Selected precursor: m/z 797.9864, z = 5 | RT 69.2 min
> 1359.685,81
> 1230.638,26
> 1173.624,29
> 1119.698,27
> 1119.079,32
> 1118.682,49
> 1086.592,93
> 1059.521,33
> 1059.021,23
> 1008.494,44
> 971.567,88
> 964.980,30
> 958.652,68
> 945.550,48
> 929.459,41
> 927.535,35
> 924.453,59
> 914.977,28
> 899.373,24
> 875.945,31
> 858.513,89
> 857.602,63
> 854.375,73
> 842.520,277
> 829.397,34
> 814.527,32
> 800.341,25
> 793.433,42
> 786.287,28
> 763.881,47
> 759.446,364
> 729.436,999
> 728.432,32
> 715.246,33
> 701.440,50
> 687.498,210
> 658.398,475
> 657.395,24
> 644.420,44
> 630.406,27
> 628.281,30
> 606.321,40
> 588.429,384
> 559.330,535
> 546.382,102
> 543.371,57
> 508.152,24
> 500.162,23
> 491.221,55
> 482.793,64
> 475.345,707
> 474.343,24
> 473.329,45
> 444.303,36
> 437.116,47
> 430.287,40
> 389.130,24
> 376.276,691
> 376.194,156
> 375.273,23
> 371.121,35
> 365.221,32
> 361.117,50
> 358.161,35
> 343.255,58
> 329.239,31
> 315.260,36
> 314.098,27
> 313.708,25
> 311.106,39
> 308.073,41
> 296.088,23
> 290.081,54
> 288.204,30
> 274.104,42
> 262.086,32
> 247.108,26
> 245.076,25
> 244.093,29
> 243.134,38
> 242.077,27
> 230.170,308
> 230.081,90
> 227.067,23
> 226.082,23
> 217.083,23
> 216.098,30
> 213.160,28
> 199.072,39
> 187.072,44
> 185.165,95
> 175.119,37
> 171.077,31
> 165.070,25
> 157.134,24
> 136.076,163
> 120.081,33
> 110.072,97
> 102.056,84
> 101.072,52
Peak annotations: y1 +K[+229.1629] (376.276), y2 +V (475.345), y3 +I (588.429), y4 +V (687.498), y6 +GI (857.602), y7 +T (958.652), y8 +C[+57.0215] (1118.682), y13++ (793.433), y15++ +NE (914.977), b1 +[+229.1629]-L (343.255), b2 +T (444.303), b3 +D (559.330), b4 +V (658.398), b5 +A (729.436), b6 +I (842.520), b7 +E (971.567), b8 +D (1086.592), b9 +S (1173.624), b10 +G (1230.638), b11 +E (1359.685), a1 (315.260), a4 (630.406), a5 (701.440), a6 (814.527), internal IV-CO (185.165), internal GE (187.072), internal TD-H2O (199.072), internal IV (213.160), internal AGS (216.098), internal TD (217.083), internal NE-H2O (226.082), internal ED-H2O (227.067), internal IE (243.134), internal NE (244.093), internal ED (245.076), internal C[+57.0215]T (262.086), internal SGE (274.104), internal C[+57.0215]E (290.081), internal M[+15.9949]C[+57.0215] (308.073), internal YM[+15.9949] (311.106), internal IED (358.161), internal C[+57.0215]EA (361.117), internal EDSG (389.130), internal M[+15.9949]C[+57.0215]E (437.116), internal M[+15.9949]C[+57.0215]EA (508.152), Imm-Q (101.072), Imm-E (102.056), Imm-H (110.072), Imm-Y (136.076), whole tag (230.170)
ID: [+229.1629]-LTDVAIEDSGEYM[+15.9949]C[+57.0215]EAQNEAGSDHC[+57.0215]TGIVIVK[+229.1629]
Chance of being right: 0.99
PTMs: a TMT 6/10/11-plex tag on the N-terminus, oxidation on M13, carbamidomethylation on C14, carbamidomethylation on C25 and a TMT 6/10/11-plex tag on K32 | Theoretical neutral mass: 3984.8797 Da | Mass error: +4.0 ppm | Backbone bonds with an ion: 20 of 31 | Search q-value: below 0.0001 | Source protein: Titin (Ttn, A2ASS6) | Position in protein: 5247-5278 | Measured neutral mass: 3984.896 Da

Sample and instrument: Derived from Mus musculus. The sample: material: skeletal muscle. The sample was digested using trypsin. For these measurements the instrument was Q Exactive HF.